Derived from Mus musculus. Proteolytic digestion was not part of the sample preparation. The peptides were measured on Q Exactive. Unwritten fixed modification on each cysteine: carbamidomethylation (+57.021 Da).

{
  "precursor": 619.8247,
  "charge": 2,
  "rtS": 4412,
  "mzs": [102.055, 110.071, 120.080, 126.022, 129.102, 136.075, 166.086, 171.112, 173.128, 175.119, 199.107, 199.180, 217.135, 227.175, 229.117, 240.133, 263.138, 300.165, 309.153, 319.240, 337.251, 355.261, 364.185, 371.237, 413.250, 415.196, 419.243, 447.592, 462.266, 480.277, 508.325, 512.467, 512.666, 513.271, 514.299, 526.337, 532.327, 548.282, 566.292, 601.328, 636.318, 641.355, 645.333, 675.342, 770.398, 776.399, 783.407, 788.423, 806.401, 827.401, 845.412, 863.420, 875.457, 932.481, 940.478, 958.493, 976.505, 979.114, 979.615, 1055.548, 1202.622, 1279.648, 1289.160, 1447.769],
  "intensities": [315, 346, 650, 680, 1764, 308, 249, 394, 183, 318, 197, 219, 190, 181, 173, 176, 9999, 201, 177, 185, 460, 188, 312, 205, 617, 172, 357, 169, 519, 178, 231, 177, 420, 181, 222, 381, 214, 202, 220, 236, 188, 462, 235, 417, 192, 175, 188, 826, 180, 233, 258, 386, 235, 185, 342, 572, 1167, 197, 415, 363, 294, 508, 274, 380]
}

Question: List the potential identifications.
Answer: IGGGKIDFSTPF (almost certain, 99%)

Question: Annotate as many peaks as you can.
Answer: 263.138: y2, 976.505: b10, 788.423: b8, 120.080: immonium F, 413.250: b5, 958.493: b10-H2O, 641.355: b7, 171.112: b2, 526.337: b6, 1055.548: b11-H2O, 364.185: y3, 166.086: y1, 875.457: b9, 508.325: b6-H2O, 300.165: internal GGGK, 199.107: internal TP, 229.117: internal ID

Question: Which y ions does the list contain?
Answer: y1, y2 and y3.

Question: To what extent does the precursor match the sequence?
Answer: The calculated m/z comes out at 619.8244, for an error of +0.5 ppm.

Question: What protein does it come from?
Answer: Synemin (Synm, Q70IV5), residues 758 to 769.